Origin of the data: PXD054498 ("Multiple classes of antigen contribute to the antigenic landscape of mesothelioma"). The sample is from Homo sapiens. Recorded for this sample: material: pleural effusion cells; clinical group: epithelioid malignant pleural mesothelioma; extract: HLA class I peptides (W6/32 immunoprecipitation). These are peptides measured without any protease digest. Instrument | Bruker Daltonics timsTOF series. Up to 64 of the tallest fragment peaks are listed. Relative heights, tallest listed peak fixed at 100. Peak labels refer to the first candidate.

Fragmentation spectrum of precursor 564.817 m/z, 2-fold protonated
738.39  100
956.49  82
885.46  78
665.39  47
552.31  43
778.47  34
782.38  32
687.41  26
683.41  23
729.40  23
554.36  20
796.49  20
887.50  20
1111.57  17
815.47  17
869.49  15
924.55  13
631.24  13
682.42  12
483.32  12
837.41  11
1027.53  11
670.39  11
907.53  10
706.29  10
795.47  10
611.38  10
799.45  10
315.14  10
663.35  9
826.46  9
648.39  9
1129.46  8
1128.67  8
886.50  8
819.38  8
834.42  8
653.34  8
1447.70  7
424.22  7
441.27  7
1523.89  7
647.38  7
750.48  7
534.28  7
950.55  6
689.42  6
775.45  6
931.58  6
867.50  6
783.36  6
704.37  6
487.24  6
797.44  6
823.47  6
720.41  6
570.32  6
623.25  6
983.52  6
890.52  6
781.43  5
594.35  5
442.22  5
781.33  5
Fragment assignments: y5+ = 687.41, y6+ = 815.47, y7+ = 886.50, b4+ = 442.22, b5+ = 570.32, b6+ = 683.41, b7+ = 796.49, b8+ = 924.55, y2-H2O+ = 315.14, y5-NH3+ = 670.39, y7-NH3+ = 869.49, b4-H2O+ = 424.22, b5-H2O+ = 552.31, b6-H2O+ = 665.39, b7-H2O+ = 778.47, b8-NH3+ = 907.53, int LAQK = 441.27, int QKLL = 483.32
Matches:
  ELAQKLLQW (0.99)
Mods: none; Chemical formula: C53H85N13O14; Calculated mass: 1127.6339 Da; Explained intensity: 32%; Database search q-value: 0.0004; Species: Homo sapiens; Neutral mass: 1127.619 Da